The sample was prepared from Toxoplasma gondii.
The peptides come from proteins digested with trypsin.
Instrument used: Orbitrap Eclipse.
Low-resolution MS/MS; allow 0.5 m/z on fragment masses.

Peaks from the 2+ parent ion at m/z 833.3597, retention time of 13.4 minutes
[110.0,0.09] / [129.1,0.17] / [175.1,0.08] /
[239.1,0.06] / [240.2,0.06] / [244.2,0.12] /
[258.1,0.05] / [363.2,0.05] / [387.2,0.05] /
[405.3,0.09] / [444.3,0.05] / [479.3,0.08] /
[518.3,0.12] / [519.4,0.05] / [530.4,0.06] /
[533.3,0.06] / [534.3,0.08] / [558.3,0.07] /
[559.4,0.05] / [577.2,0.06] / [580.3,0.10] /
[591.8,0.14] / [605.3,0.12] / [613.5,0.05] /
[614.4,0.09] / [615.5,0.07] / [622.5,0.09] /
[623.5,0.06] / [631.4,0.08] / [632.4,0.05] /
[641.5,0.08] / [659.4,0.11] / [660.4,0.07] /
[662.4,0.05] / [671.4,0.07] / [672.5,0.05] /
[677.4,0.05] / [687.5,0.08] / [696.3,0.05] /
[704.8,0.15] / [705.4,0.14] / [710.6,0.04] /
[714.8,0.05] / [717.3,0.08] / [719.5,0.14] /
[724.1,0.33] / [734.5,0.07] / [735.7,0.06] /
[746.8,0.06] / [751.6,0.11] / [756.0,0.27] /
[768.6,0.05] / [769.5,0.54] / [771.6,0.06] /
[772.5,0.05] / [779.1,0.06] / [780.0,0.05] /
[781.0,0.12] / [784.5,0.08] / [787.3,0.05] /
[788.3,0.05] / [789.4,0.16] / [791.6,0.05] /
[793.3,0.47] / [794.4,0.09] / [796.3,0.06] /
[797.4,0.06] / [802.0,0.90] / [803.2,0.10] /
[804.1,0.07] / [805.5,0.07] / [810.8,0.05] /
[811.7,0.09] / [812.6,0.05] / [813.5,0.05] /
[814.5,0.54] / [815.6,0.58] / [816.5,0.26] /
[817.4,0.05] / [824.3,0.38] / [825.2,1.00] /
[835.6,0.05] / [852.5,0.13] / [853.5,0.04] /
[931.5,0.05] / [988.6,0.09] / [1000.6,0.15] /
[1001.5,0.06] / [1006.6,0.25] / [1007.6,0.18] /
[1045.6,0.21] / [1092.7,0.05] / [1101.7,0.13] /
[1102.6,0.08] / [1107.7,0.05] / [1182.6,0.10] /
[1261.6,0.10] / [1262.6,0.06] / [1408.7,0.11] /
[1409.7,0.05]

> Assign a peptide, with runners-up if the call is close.
KEFC[Carbamidomethyl]TGEPHTSC[Carbamidomethyl]GR
Estimated probability: 0.99

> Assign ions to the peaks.
* 814.5 = y7
* 769.5 = y13 2+
* 824.3 = parent-H2O 2+
* 1000.6 = y9
* 705.4 = b6-H2O
* 852.5 = b7
* 1101.7 = y10
* 1408.7 = y12
* 1261.6 = y11
* 580.3 = y5
* 110.0 = imm(H)
* 622.5 = y11-H2O 2+
* 405.3 = b3
* 479.3 = y4
* 1102.6 = y10 13C
* 717.3 = y6
* 175.1 = y1
* 631.4 = y11 2+
* 240.2 = b2-H2O
* 797.4 = y7-NH3
* 1262.6 = y11 13C
* 1001.5 = y9 13C
* 258.1 = b2
* 387.2 = b3-H2O
* 835.6 = b7-NH3
* 931.5 = b8-H2O
* 1409.7 = y12 13C
* 853.5 = b7 13C

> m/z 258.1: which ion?
m/z 258.1: b2, the first 2 residues (KE), charge 1+.

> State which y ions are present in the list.
y1, y4, y5, y6, y7, y9, y10, y11, y12 and y13.

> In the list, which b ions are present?
b2, b3 and b7.